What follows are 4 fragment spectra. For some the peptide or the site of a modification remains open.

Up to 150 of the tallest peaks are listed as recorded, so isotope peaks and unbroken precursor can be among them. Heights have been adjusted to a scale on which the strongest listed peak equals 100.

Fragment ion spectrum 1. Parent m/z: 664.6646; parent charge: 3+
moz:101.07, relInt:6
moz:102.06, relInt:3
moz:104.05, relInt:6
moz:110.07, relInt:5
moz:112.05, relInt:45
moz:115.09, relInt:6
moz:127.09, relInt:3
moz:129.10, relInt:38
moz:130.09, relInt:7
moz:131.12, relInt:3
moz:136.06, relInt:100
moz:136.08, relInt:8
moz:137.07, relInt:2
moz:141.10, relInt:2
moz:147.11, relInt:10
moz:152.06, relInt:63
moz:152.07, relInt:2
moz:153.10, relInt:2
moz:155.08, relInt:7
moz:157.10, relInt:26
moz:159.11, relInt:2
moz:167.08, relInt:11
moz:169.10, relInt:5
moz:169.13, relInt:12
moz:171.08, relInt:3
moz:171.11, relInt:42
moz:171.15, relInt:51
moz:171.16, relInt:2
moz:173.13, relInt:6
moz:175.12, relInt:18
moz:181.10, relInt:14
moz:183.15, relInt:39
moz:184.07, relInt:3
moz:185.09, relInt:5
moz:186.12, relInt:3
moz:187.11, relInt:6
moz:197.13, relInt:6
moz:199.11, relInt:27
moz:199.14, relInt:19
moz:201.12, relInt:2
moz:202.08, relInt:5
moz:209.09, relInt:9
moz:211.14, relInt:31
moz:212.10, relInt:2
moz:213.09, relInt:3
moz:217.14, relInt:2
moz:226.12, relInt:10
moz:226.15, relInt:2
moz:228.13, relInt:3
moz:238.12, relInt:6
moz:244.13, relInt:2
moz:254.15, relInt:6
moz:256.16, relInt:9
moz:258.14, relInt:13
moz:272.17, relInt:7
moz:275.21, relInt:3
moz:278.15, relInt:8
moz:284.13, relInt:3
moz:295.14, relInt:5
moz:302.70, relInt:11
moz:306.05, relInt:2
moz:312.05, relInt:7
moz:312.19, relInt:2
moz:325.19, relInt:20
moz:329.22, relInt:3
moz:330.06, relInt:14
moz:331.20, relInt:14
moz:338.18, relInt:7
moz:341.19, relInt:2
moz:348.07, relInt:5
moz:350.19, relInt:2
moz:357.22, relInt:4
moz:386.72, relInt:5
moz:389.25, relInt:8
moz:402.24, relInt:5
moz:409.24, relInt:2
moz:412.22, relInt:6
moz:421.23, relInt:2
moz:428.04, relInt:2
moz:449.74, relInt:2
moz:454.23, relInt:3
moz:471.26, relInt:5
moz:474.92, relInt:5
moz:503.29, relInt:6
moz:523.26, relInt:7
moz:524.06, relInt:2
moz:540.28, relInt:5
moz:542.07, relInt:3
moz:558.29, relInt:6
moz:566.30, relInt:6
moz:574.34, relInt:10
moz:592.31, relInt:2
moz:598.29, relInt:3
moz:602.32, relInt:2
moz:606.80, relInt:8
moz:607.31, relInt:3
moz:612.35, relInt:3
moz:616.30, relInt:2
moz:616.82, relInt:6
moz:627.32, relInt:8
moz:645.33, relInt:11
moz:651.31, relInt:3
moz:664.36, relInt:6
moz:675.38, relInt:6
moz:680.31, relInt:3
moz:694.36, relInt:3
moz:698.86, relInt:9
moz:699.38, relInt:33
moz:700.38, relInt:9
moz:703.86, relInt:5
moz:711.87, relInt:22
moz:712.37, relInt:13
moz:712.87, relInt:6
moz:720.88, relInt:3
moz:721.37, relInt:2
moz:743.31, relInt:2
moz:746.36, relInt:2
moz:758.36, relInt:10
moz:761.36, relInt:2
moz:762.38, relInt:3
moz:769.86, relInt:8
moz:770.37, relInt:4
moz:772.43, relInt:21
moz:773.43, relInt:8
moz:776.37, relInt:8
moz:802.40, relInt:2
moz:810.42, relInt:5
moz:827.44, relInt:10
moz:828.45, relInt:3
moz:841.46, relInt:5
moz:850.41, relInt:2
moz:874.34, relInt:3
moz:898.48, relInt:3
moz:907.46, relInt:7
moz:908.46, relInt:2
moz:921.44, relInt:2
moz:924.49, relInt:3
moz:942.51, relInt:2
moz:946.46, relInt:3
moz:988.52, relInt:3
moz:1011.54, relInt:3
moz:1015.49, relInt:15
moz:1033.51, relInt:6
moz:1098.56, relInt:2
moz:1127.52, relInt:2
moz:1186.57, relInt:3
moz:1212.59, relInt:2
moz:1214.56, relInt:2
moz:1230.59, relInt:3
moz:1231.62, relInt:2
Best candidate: VGVPTPINSSTS(+79.97)PTANGGKK
Estimated probability: 50%
Runners-up: VGVPTPINSS(+79.97)TSPTANGGKK, probability 20%; VGVPTPINS(+79.97)STSPTANGGKK, probability 15%; VGVPTPINSST(+79.97)SPTANGGKK, probability 5%
The site of the modification is ambiguous.
Peak annotations, taking the likeliest candidate:
ion	m/z
a2	129.10
y1-NH3	130.09
y1	147.11
b2	157.10
b3	256.16
y2	275.21
y8²⁺	386.72
y4	389.25
y9-H3PO4²⁺	421.23
y5	503.29
y6	574.34
y7	675.38
y15-H3PO4²⁺	720.88
y15-NH3²⁺	761.36
y15²⁺	769.86
y15²⁺+i	770.37
y8	772.43
y8+i	773.43
y9-H3PO4	841.46
y10-H3PO4	942.51
y11	1127.52
y13-H3PO4	1230.59

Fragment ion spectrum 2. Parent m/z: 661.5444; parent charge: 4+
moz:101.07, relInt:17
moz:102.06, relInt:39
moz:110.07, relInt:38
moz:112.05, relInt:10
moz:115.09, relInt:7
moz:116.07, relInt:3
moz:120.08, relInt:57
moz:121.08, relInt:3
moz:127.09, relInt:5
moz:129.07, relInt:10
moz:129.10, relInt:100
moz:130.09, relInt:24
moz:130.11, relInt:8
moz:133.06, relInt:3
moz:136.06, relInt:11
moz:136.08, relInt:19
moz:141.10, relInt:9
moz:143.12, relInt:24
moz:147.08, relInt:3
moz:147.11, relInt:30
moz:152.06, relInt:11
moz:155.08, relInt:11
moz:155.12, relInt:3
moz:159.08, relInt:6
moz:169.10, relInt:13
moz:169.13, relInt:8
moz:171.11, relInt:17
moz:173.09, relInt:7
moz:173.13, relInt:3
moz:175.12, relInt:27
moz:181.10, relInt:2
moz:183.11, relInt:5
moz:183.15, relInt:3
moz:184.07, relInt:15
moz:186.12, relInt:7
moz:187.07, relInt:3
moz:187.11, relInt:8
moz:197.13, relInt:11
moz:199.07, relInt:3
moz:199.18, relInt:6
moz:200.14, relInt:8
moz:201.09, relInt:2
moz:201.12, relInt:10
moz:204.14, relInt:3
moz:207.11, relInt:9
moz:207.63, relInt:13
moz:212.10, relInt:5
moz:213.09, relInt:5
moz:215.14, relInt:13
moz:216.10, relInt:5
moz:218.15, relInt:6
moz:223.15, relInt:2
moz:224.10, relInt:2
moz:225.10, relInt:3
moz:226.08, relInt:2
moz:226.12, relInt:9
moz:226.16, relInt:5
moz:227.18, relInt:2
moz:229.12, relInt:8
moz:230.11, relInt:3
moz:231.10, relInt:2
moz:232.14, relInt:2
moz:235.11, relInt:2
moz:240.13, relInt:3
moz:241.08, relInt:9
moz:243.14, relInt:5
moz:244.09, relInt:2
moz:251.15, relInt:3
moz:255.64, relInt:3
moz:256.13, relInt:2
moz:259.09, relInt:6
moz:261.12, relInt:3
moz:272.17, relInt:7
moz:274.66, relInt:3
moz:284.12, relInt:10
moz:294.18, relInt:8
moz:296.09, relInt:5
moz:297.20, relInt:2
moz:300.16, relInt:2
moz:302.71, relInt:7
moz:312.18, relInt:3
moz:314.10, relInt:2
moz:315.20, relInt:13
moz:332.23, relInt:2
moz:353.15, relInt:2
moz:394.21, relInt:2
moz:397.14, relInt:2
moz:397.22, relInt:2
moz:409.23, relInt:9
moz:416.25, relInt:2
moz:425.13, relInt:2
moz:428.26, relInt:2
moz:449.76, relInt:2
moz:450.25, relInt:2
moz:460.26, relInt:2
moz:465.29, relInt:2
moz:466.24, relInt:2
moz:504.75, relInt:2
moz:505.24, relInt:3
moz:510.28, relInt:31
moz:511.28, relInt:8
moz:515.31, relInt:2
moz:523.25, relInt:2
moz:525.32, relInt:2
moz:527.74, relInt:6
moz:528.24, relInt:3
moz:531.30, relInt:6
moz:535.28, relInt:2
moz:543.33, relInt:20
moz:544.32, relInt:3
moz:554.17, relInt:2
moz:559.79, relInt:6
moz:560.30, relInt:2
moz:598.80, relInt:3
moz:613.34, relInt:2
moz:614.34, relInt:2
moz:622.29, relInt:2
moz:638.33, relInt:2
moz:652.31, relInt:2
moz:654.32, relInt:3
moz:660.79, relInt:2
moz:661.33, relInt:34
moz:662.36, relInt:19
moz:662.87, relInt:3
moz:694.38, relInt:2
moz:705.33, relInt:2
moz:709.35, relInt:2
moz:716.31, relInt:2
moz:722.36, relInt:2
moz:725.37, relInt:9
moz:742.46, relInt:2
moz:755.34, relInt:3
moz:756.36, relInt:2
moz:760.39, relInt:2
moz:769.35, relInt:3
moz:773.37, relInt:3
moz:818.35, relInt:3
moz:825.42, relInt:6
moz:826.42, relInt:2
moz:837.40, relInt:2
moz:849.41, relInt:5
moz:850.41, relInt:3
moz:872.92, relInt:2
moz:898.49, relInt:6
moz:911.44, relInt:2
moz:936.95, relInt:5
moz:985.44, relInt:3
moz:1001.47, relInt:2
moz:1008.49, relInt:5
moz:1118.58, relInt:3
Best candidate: SFSHASRPDS(+79.97)PVTGEPGESQPTHR
Estimated probability: 80%
Runners-up: S(+79.97)FSHASRPDSPVTGEPGESQPTHR, probability 5%; other, probability 15%
The site of the modification is ambiguous.
Peak annotations, taking the likeliest candidate:
ion	m/z
Q immonium	101.07
E immonium	102.06
H immonium	110.07
F immonium	120.08
F immonium+i	121.08
y1	175.12
y3²⁺	207.11
b2	235.11
y4²⁺	255.64
GEP internal	284.12
y2	312.18
y9²⁺	504.75
y4	510.28
y4+i	511.28
b10-H3PO4²⁺	527.74
y5	638.33
b13-H2O²⁺	716.31
y6	725.37
b15-H3PO4²⁺	769.35
b7	773.37
b15²⁺	818.35
y8	911.44
b9	985.44
y9	1008.49

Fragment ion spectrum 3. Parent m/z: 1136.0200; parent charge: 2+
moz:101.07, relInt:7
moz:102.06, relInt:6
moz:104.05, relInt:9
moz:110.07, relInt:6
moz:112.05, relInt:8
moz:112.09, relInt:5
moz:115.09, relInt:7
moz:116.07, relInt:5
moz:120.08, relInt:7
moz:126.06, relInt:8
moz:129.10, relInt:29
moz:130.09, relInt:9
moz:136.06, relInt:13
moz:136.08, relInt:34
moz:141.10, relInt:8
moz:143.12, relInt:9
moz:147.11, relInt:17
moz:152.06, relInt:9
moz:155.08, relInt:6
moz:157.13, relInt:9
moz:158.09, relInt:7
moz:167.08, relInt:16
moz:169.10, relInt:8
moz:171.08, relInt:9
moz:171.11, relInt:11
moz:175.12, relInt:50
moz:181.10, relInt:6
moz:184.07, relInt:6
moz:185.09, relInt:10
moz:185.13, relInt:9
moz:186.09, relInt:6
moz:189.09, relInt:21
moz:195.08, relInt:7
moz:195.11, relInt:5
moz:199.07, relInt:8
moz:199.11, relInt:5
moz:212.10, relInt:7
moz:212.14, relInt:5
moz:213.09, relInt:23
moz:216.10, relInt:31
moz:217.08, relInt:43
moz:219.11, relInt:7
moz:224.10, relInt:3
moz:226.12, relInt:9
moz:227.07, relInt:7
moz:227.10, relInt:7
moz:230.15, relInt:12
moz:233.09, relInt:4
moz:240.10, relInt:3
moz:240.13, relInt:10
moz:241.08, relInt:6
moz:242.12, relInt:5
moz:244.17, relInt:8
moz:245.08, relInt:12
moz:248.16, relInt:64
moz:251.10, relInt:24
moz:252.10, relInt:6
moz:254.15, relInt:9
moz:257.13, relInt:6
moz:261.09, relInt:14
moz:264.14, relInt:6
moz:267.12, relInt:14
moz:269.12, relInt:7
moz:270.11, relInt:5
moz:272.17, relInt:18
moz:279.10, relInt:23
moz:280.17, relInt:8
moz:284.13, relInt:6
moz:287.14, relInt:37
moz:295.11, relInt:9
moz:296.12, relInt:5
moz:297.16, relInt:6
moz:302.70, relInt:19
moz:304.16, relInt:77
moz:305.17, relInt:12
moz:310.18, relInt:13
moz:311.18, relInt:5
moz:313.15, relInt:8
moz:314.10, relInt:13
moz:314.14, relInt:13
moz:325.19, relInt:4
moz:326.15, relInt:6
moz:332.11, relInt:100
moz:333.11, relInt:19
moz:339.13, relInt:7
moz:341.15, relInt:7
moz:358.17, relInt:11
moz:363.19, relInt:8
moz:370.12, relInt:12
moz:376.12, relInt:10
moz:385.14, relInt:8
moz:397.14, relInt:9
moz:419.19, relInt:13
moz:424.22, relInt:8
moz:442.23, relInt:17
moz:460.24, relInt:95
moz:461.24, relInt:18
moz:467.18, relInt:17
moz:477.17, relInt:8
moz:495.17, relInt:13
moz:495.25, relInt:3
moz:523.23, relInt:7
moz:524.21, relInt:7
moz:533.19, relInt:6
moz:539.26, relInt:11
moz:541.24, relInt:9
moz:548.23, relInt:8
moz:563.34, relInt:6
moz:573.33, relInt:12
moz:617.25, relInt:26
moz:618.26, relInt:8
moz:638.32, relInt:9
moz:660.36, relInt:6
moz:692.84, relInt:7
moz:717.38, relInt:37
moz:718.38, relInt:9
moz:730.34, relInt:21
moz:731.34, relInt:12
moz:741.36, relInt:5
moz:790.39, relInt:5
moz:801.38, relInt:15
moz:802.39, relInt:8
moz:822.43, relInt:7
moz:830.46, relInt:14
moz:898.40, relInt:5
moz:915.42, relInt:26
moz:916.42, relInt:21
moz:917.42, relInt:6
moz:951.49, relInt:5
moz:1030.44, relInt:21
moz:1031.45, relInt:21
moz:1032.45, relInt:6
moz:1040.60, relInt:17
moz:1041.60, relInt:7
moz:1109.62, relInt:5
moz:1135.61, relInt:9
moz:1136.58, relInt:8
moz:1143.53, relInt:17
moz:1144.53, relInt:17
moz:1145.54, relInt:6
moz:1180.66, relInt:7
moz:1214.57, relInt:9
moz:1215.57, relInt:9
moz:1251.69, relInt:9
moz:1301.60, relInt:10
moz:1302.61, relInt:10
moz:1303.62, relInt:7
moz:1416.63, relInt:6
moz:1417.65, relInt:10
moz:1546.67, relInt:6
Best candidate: TNAANS(+79.97)PSVAAS(+79.97)PLLGSLPDTK
Estimated probability: 80%
Runners-up: TNAANSPS(+79.97)VAAS(+79.97)PLLGSLPDTK, probability 15%
The site of the modification is ambiguous.
Peak annotations, taking the likeliest candidate:
ion	m/z
y1-H2O	129.10
y1-NH3	130.09
y1	147.11
b2-NH3	199.07
b2	216.10
y2-H2O	230.15
y2	248.16
NAA internal	257.13
b3-H2O	269.12
b3-NH3	270.11
b3	287.14
PDT-H2O internal	296.12
PDT internal	314.14
b4-NH3	341.15
b4	358.17
y3	363.19
y4-H2O	442.23
y4	460.24
y4+i	461.24
b6-H3PO4	541.24
y5	573.33
y6	660.36
y7	717.38
y7+i	718.38
y8	830.46
y10	1040.60
y11-H3PO4	1109.62
y12-H3PO4	1180.66
y13-H3PO4	1251.69

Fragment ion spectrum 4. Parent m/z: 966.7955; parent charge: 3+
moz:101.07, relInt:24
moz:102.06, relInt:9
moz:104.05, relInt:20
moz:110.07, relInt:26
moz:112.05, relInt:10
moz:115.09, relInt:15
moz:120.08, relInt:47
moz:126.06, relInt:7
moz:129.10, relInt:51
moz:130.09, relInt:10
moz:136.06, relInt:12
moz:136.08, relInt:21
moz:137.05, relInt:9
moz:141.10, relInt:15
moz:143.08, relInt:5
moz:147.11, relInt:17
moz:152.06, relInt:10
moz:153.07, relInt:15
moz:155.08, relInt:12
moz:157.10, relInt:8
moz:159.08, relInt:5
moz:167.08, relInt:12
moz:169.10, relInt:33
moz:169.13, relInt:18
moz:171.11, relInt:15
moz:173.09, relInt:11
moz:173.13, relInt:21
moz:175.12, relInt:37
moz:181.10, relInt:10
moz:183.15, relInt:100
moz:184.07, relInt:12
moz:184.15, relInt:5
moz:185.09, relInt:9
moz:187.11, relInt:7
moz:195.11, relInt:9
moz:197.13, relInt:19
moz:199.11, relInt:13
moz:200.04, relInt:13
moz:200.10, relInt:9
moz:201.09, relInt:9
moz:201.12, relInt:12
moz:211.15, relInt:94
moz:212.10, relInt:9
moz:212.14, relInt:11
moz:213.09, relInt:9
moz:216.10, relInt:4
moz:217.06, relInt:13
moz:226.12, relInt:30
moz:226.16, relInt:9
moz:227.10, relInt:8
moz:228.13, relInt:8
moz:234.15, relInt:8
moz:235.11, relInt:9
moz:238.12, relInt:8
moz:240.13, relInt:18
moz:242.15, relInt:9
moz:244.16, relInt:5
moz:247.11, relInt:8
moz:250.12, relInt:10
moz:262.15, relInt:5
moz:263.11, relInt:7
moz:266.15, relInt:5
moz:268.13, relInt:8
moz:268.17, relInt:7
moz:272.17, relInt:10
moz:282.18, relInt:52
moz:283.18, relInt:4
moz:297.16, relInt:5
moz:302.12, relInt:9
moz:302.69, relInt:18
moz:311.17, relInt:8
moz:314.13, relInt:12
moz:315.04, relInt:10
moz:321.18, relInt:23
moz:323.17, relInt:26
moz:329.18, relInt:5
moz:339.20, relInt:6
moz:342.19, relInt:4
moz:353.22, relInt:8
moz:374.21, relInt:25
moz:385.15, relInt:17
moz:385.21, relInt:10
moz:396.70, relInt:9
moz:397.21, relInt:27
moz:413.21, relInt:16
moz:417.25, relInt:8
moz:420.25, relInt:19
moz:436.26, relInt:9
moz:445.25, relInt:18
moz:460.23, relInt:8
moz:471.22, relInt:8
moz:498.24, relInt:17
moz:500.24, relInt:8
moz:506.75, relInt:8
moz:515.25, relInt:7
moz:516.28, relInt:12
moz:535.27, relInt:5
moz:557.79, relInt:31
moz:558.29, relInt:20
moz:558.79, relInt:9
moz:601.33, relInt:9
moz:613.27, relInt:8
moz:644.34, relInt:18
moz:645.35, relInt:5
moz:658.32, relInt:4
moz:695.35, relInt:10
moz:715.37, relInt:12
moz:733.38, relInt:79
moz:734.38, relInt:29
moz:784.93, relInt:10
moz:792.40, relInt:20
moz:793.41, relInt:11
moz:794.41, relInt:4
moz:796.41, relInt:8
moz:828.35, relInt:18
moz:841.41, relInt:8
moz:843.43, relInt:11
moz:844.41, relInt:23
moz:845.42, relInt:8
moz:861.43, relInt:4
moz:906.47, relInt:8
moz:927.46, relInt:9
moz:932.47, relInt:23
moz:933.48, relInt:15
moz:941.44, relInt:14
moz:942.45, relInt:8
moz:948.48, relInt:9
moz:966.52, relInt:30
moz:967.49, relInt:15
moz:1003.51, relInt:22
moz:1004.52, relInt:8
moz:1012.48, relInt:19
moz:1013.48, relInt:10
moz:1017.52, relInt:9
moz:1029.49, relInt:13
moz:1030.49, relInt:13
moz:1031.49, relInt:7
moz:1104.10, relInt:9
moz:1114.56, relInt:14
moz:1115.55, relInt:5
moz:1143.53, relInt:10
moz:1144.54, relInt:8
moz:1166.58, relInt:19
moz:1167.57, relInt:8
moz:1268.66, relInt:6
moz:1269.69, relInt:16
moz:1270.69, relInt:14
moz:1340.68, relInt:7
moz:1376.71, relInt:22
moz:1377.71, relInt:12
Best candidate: S(+79.97)M(+15.99)PALDSAGLAMPLAPLYAAQPTDVSSK
Estimated probability: 95%
Runners-up: nothing close
Molecular formula: C123H201N30O44PS2
Bonds covered: 12 of 27
Order not fixed by the main ion series: S1-M2, P3-A15, P16-L17, P22-T23
Peak annotations:
ion	m/z
Q immonium	101.07
M immonium	104.05
y1-H2O	129.10
y1-NH3	130.09
Y immonium	136.08
y1	147.11
SAG internal	216.10
b2-H3PO4	217.06
y2	234.15
AGL internal	242.15
PAL internal	282.18
PAL internal+i	283.18
AQP internal	297.16
b2	315.04
y3	321.18
SAGL internal	329.18
MPL internal	342.19
PLY internal	374.21
b4-H3PO4	385.15
PALD internal	397.21
PTDV internal	413.21
y4	420.25
APLY internal	445.25
b5-H3PO4	498.24
PTDVS internal	500.24
PLYAA internal	516.28
y5	535.27
b6-H3PO4	613.27
PLYAAQ internal	644.34
PLYAAQ internal+i	645.35
y7-H2O	715.37
y7	733.38
y7+i	734.38
b9-H3PO4	828.35
y8-H2O	843.43
y8-NH3	844.41
y8-NH3+i	845.42
y8	861.43
y9	932.47
y9+i	933.48
b10-H3PO4	941.44
b10-H3PO4+i	942.45
y10	1003.51
y10+i	1004.52
b11-H3PO4	1012.48
b12-H3PO4	1143.53
b12-H3PO4+i	1144.54
y11	1166.58
y13	1376.71
y13+i	1377.71

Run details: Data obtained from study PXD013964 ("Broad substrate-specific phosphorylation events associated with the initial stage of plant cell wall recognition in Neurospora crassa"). The sample was prepared from Neurospora crassa. The study asks how Neurospora crassa changes protein phosphorylation in the first minutes after sensing plant cell wall-related sugars. Sucrose-grown wild-type mycelium was starved briefly, then shifted for 2 min to D-galacturonic acid plus L-rhamnose, D-glucose, D-xylose, cellobiose or glucomannodextrins, or kept for 1 h without carbon, with 4 biological replicates. Global proteome and IMAC-enriched phosphoproteome were measured label-free. Proteolytic enzyme: trypsin. Acquired on Q Exactive.